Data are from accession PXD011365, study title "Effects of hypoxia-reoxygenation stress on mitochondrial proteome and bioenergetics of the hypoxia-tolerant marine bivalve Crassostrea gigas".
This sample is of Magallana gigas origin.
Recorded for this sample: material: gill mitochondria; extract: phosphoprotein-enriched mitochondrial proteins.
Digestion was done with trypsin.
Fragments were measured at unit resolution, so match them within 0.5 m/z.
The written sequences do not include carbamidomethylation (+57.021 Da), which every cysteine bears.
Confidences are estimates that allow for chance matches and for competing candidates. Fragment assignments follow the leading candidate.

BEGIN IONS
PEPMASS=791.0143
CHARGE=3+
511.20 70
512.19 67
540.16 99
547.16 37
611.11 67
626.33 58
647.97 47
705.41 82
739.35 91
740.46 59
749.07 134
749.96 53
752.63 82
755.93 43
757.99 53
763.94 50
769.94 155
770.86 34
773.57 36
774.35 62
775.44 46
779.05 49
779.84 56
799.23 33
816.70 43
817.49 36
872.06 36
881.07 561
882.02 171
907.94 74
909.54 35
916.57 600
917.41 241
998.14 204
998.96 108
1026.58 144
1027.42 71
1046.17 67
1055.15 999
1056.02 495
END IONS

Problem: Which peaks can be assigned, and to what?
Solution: y4 511.20; y5 626.33; y6 739.35; y8 909.54; y11++ 647.97; y12++ 705.41; y13++ 749.07; y15++ 881.07; y16++ 916.57; y17++ 998.14; y18++ 1026.58; y19++ 1055.15; y20+++ 752.63; b5 540.16; b6 611.11; b7 774.35

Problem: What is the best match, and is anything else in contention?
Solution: DM[Oxidation]GGYAYTSDFTHAVIDNLQH (99%)

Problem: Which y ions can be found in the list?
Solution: y4, y5, y6, y8, y11, y12, y13, y15, y16, y17, y18, y19 and y20.

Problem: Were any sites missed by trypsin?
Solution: No missed cleavages.

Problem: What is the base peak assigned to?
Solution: What appears at m/z 1055.15 is y19++, namely the last 19 residues (GGYAYTSDFTHAVIDNLQH), charge 2+.